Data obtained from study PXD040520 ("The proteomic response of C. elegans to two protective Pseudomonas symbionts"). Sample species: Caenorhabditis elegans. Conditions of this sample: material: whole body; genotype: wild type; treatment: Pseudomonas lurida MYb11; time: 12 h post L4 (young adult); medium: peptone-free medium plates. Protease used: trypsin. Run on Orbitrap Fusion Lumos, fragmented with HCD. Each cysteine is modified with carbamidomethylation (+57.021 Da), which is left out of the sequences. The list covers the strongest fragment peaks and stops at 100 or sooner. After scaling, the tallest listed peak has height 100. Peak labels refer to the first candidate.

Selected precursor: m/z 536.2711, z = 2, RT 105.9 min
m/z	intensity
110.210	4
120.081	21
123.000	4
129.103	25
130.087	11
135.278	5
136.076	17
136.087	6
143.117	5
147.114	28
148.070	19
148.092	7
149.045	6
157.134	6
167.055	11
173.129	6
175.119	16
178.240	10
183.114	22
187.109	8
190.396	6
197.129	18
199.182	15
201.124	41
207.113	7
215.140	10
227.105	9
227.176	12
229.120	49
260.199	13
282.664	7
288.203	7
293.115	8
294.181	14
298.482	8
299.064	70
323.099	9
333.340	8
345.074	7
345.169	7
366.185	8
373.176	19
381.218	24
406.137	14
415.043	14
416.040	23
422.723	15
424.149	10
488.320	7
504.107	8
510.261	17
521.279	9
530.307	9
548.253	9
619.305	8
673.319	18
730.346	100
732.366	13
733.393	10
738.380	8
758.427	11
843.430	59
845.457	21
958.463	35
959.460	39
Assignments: 147.114 [y1 +K], 294.181 [y2 +F], 381.218 [y3 +S], 510.261 [y4 +E], 673.319 [y5 +Y], 730.346 [y6 +G], 843.430 [y7 +I], 958.463 [y8 +D], 229.120 [b2 +LD], 129.103 [y1-H2O], 130.087 [y1-NH3], 201.124 [a2], 293.115 [int YE], 120.081 [immonium F], 136.076 [immonium Y], 959.460 [y8 iso1]
Suggested sequence: LDIGYESFK
Probability correct: 0.99
PTMs: none; Elemental formula: C50H74N10O16; Calculated mass: 1070.5284 Da; Precursor mass error: -0.7 ppm; Cleavages seen: 8 of 8; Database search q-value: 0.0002; Precursor neutral mass: 1070.528 Da; Order taken from the database: none